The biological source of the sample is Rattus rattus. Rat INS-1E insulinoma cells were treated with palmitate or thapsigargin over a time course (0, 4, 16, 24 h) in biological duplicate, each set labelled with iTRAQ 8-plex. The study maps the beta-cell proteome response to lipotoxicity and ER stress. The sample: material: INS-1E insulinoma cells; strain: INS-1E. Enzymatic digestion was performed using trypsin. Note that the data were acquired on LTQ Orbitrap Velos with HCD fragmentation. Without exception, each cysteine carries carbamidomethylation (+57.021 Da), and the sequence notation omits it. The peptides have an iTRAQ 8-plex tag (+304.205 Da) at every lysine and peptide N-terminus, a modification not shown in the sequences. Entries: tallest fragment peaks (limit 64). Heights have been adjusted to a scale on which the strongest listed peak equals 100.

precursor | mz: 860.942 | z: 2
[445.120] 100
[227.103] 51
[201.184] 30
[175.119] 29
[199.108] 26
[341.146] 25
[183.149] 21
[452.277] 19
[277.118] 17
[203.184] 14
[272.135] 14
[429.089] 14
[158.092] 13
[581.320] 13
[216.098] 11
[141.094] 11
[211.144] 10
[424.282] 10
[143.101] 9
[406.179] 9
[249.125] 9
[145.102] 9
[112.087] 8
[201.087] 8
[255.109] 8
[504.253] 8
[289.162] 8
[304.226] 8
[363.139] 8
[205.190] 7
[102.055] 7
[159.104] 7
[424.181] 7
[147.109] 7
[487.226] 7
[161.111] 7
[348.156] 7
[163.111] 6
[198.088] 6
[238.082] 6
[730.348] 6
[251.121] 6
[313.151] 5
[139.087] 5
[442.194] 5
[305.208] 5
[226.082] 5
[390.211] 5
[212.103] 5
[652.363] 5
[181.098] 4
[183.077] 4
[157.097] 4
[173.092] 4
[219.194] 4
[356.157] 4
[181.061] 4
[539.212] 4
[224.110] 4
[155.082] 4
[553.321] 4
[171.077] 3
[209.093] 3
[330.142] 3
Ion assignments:
175.119: y1
289.162: y2
390.211: y3
504.253: y4
730.348: y6
452.277: b1
581.320: b2
652.363: b3
158.092: y1-NH3
272.135: y2-NH3
487.226: y4-NH3
424.282: a1
102.055: immonium E
112.087: immonium R-NH3
305.208: whole tag
Assignment: FEAEPLPENTNR
Match confidence: almost certain, 99%
Other candidates: none in contention
Mods: only the fixed ones; Formula: C68[13C]7H117N20[15N]O25; Calculated monoisotopic mass: 1719.8735 Da; Intensity explained: 22%; Bonds covered: 8 of 11; Protein: Phosphatidylinositol 4-kinase type 2-alpha (Pi4k2a, Q99M64); Observed mass: 1719.869 Da; Order not shown by the fragments: E4-L6, P7-E8